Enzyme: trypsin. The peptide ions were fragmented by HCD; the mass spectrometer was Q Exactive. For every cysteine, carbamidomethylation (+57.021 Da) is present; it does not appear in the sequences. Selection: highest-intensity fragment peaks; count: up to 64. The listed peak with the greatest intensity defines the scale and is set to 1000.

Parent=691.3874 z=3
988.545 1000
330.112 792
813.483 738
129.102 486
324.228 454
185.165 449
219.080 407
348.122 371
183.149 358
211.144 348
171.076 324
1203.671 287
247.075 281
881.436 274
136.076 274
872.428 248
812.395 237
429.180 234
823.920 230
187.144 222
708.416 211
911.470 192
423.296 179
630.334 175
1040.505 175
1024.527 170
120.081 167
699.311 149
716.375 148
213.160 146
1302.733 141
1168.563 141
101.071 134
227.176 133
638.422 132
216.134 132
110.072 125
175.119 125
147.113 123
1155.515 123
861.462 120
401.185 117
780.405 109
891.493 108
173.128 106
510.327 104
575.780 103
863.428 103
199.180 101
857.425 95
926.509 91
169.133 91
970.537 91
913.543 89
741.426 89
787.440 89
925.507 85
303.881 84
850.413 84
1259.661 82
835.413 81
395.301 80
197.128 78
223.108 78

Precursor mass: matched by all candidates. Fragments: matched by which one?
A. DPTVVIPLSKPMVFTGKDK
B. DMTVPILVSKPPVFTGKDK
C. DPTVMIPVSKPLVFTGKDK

DMTVPILVSKPPVFTGKDK (B). Matched fragment ions of the b and y series: 1 for A, 10 for B and 2 for C.

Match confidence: 0.99
Marked peaks: [(988.545, "y9"), (330.112, "b3-H2O"), (813.483, "y15²⁺"), (129.102, "y1-H2O"), (324.228, "int(PIL)"), (219.080, "a2"), (348.122, "b3"), (1203.671, "y11"), (247.075, "b2"), (429.180, "b4-H2O"), (708.416, "y13²⁺"), (423.296, "int(VPIL)"), (120.081, "imm(F)"), (1302.733, "y12"), (638.422, "int(PILVSK)"), (147.113, "y1"), (891.493, "y8"), (510.327, "int(PILVS)"), (970.537, "y9-H2O"), (913.543, "y17²⁺")]